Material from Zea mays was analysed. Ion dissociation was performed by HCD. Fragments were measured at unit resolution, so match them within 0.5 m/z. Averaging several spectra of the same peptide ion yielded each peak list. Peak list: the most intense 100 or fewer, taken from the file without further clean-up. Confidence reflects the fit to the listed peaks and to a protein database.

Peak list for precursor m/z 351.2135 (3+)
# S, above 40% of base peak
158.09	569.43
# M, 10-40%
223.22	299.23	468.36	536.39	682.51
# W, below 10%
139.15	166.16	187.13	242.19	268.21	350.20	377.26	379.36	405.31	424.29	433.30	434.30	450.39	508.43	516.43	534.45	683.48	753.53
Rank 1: AINAITAHLK (confident)
Chemical formula: C47H82N14O13
Theoretical neutral mass: 1050.6186 Da
Matched intensity: 46%
Cleavages seen: 4 of 9
Residues the ladder does not order: A1-N3, A7-K10
Peak assignments:
b3+: 299.23
y7++: 377.26
y3-H2O+: 379.36
y4-H2O+: 450.39
y4+: 468.36
y5+: 569.43
y6+: 682.51
y6+ M+1: 683.48
y7+: 753.53